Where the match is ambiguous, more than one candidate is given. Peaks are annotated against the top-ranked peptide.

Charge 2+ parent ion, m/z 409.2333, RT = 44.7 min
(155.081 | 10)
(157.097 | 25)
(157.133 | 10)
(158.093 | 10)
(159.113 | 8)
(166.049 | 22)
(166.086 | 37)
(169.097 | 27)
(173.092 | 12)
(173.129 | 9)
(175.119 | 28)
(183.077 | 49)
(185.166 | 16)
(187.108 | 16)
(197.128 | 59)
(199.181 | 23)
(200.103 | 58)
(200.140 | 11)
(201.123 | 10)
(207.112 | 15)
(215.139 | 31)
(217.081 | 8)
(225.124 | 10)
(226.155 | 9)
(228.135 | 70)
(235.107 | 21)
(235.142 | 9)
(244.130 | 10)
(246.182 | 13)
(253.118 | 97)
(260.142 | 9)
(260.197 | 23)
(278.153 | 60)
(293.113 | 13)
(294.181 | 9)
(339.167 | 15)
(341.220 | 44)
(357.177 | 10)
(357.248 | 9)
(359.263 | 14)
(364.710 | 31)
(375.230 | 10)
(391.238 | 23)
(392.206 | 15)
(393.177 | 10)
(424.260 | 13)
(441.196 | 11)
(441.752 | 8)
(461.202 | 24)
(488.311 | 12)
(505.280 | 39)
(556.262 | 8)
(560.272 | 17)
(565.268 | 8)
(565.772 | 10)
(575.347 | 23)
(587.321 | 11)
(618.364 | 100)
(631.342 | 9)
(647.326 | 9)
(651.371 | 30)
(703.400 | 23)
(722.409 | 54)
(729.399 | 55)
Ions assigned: [(278.153, "y2 +MK"), (391.238, "y3 +I"), (505.280, "y4 +N"), (618.364, "y5 +I"), (200.103, "b2 +AQ"), (260.142, "y2-H2O"), (729.399, "y6-NH3"), (183.077, "b2-NH3"), (341.220, "INI internal")]
Sequences that fit: {"AQINIMK": "95%"}
PTMs: none
Formula: C35H64N10O10S
Monoisotopic mass: 816.4528 Da
Precursor error: -0.9 ppm
Share of listed intensity explained: 29%
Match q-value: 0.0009
Taxon: Aquifex aeolicus
Stretches of unproven order: A1-Q2, M6-K7

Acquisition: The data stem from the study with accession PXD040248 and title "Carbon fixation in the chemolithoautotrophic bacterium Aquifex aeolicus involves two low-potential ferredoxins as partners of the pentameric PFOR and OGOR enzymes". This sample is of Aquifex aeolicus origin. Sample conditions: strain: VF5; material: cells; medium: SME mineral medium with thiosulfate under H2/CO2; time: late exponential phase; extract: total protein extract (5% SDS), S-Trap digestion. The digesting enzyme was trypsin. Recorded with HCD fragmentation (instrument: Q Exactive).